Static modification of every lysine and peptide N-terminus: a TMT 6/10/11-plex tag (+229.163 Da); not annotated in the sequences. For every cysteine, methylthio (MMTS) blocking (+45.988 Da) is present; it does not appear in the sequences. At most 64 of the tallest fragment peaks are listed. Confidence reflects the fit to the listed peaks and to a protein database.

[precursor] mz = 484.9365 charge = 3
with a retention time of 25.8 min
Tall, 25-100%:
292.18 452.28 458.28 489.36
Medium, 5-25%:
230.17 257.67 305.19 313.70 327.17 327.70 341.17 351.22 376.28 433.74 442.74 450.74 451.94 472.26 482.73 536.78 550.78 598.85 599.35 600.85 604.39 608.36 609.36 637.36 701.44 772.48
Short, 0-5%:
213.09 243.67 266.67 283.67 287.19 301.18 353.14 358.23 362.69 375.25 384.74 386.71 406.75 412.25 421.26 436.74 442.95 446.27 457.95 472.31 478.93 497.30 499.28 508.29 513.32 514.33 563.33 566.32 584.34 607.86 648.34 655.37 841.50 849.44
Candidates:
1) QRS(+79.97)APDLK: 0.99
Modifications: phosphorylation on S3
Elemental formula: C54[13C]8H108N15[15N]2O20P
Monoisotopic mass: 1451.7903 Da
Intensity explained: 53%
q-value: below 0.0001
Taxon: Mus musculus
Annotation:
213.09,int. PD
230.17,whole tag
257.67,b2 2+
292.18,b3-H3PO4 2+
327.70,b4-H3PO4 2+
341.17,b3 2+
351.22,y4 2+
358.23,b1
376.28,y1
433.74,b6-H3PO4 2+
452.28,prec-H3PO4 3+
478.93,prec-H2O 3+
482.73,b6 2+
489.36,y2
497.30,b2-NH3
514.33,b2
604.39,y3
701.44,y4
772.48,y5
841.50,y6-H3PO4

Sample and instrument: Sample source (organism): Mus musculus. The proteins had been digested by trypsin. The peptides were measured on Orbitrap Fusion Lumos.